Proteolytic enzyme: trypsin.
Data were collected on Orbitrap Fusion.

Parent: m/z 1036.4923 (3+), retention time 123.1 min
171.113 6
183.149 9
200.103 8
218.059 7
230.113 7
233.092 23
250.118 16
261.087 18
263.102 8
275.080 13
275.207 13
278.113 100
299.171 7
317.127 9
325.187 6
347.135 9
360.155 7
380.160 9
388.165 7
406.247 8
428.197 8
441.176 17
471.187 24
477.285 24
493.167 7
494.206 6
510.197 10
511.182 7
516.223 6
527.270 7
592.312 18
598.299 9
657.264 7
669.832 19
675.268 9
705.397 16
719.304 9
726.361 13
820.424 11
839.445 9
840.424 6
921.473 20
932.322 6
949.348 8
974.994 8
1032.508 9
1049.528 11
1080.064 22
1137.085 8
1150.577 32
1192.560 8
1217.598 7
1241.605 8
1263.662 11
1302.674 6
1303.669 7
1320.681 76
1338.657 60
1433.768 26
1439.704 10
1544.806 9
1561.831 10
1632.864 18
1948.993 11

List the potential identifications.
  YNYSFC[+57.0215]NPIGC[+57.0215]VAQIGLTQTDIDAMKK | 0.99

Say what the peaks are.
b2 278.11, y12 1320.68, y10 1150.58, y13 1433.77, y4 477.29, y20²⁺ 1080.06, y8 921.47, b2-NH3 261.09, y15 1632.86, y5 592.31, b3 441.18, a2 250.12, y6 705.40, internal-C[+57.0215]N 275.08, y2 275.21, y7 820.42, y9 1049.53, y11 1263.66, y18 1948.99, b4-H2O 510.20, y14 1561.83, internal-GC[+57.0215]V 317.13, internal-PIGC[+57.0215]VA 598.30, y9-NH3 1032.51, y14-NH3 1544.81, internal-PIGC[+57.0215] 428.20, internal-AQ 200.10, y3 406.25, b7 949.35, y21²⁺ 1137.09, y18²⁺ 974.99, internal-GC[+57.0215] 218.06, internal-GC[+57.0215]VA 388.17, internal-VAQ 299.17, b5-H2O 657.26, y12-H2O+i 1303.67, b4-NH3 511.18, internal-TQ 230.11, b7-NH3 932.32, y12-H2O 1302.67, internal-NPI 325.19, internal-IG 171.11

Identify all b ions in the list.
b2, b3 and b7.